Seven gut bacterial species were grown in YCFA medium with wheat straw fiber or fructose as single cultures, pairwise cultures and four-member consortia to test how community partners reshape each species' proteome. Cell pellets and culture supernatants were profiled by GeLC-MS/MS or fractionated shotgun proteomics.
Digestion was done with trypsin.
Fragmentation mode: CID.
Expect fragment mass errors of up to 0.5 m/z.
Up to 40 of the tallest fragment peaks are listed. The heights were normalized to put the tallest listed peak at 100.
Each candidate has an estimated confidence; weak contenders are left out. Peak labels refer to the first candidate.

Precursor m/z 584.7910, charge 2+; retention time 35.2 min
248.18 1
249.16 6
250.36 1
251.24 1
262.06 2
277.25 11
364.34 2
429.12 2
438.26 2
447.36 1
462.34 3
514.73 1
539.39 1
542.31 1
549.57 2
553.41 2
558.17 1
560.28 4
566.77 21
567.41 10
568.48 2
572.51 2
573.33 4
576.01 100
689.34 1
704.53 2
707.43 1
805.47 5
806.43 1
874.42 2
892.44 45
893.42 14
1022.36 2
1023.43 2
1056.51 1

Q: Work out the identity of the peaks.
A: y4+ at 462.34; y7+ +TIE at 805.47; y8+ +S at 892.44; b2+ +LY at 277.25; b3+ +S at 364.34; y5-H2O+ at 573.33; y8-H2O+ at 874.42; b5-H2O+ at 560.28; a2+ at 249.16; precursor-H2O++ at 576.01; y7+ 13C at 806.43; y8+ 13C at 893.42

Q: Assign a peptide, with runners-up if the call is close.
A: LYSTIEEADK
Match confidence: near certain